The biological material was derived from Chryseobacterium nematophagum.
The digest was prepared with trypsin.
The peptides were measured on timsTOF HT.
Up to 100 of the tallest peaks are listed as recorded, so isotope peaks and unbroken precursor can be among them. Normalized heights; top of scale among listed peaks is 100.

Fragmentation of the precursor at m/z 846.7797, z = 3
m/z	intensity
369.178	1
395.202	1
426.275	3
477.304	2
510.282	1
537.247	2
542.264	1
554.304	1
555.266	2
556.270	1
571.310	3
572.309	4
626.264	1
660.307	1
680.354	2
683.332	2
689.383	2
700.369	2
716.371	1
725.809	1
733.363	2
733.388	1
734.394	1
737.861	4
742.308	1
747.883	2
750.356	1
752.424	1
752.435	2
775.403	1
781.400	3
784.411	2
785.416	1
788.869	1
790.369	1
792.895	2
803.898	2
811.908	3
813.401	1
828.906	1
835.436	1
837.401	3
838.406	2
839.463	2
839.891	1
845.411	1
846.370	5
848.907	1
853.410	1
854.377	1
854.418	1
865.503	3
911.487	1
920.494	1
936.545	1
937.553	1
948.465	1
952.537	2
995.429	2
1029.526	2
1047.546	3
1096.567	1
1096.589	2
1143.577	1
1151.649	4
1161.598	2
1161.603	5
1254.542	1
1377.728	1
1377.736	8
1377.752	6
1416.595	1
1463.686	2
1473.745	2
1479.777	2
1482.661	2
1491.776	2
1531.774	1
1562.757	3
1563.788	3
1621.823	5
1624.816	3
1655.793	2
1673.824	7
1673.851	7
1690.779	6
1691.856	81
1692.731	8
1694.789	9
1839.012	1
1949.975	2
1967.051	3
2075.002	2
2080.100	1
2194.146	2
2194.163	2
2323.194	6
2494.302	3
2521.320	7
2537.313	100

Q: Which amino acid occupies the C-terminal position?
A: Lysine (K).

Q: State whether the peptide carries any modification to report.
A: Modifications to report: none.

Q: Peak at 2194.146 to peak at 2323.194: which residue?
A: The gap amounts to 129.048; the matching residue is glutamate (E) at residue mass 129.043.

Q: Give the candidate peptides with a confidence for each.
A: SKENIQFTVNPENTALQFTTKK
Conf.: 0.99

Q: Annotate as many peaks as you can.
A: 477.304 = y4; 554.304 = b5-H2O; 572.309 = b5; 680.354 = y12-H2O++; 683.332 = b6-NH3; 689.383 = y12++; 700.369 = b6; 752.435 = y6; 792.895 = b14-H2O++; 828.906 = b15-NH3++; 837.401 = b15++; 865.503 = y7; 911.487 = y16-NH3++; 936.545 = y8; 937.553 = y8 iso1; 948.465 = b8; 1029.526 = b9-H2O; 1047.546 = b9; 1143.577 = b10-H2O; 1151.649 = y10; 1161.598 = b10; 1377.736 = y12; 1473.745 = y13-H2O; 1491.776 = y13; 1655.793 = b15-H2O; 1673.824 = b15; 1949.975 = y17-NH3; 1967.051 = y17; 2080.100 = y18; 2194.146 = y19; 2323.194 = y20

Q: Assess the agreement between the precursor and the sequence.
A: The error is +1.9 ppm relative to the theoretical m/z of 846.7781.

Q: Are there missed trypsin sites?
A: Cleavage was missed after K2 and K21, for a total of 2.